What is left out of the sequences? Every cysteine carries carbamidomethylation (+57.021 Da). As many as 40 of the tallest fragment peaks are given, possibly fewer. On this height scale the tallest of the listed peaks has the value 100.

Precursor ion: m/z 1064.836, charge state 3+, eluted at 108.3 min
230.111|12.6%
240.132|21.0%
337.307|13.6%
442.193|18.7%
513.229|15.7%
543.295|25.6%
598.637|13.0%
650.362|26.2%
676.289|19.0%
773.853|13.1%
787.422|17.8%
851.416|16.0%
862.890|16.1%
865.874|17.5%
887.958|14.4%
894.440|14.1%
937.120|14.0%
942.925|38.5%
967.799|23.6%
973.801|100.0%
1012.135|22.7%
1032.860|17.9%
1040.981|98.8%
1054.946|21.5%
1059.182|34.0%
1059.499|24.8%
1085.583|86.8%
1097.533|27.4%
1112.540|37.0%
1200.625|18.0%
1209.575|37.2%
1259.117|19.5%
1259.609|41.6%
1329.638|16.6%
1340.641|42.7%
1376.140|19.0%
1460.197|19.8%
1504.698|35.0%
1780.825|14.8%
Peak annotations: 650.362 (y6) | 787.422 (y7 +H) | 1085.583 (y10 +GLQ) | 543.295 (y10^2) | 1200.625 (y11 +N(deam)) | 1504.698 (y14 +GSC) | 942.925 (y17^2 +HQD) | 1040.981 (y19^2 +PV) | 1097.533 (y20^2 +L) | 1259.117 (y23^2 +VSH) | 1340.641 (y24^2 +Y) | 1376.140 (y25^2 +A) | 1460.197 (y27^2 +PA) | 973.801 (y27^3) | 442.193 (b5) | 513.229 (b6 +A) | 676.289 (b7 +Y) | 1112.540 (b11) | 1209.575 (b12 +P) | 865.874 (y16-NH3^2) | 240.132 (int(PAA)) | 1259.609 (y23^2 iso1)
Leading candidate: ASDPAAYVSHLPVHQDGSCN(deam)GLQHYAALGR
Est. probability: 90%
Formula: C137H206N42O45S
Calculated monoisotopic mass: 3191.4843 Da
Matched intensity: 72%
Bonds covered: 13 of 29
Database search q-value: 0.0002
From protein: DNA-directed RNA polymerase, mitochondrial (POLRMT, O00411)
Position in protein: 907-936
Measured neutral mass: 3191.486 Da
Residues the ladder does not order: A1-D3, P4-A5, V8-H10, H14-D16, G17-C19, G21-Q23, Y25-R30

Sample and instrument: Organisms in this study: Homo sapiens and Mus musculus. Digestion was done with trypsin. Acquisition instrument: Q Exactive.